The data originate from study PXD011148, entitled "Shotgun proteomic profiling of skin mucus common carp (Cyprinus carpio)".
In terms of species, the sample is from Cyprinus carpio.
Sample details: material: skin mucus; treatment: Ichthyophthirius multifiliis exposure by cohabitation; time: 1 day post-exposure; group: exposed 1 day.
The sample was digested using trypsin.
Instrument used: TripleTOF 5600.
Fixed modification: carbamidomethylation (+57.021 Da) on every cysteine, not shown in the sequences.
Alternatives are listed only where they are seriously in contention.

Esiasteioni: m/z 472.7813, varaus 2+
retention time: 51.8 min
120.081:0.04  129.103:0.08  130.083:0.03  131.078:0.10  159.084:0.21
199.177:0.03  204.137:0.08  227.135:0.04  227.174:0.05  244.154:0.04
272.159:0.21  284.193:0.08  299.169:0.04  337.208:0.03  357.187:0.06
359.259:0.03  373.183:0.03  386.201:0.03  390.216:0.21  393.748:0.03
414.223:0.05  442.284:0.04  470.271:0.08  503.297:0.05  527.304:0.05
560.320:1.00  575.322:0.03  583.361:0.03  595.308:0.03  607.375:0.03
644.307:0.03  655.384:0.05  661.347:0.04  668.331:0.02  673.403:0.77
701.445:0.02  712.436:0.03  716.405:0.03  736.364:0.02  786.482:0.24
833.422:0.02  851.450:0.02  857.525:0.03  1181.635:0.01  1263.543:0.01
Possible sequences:
#1 SAIIGLWGK	almost certain
Mods: none | Molecular formula: C45H73N11O11 | Mass error: -1.1 ppm | Matched intensity: 67% | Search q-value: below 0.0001 | Order not fixed by the main ion series: G8-K9
Assigned peaks: 560.320 (y5+), 673.403 (y6+), 786.482 (y7+), 390.216 (y3+), 272.159 (b3+), 204.137 (y2+), 129.103 (y1-H2O+), 503.297 (y4+), 227.174 (II internal), 857.525 (y8+), 337.208 (y6++), 373.183 (y3-NH3+), 393.748 (y7++)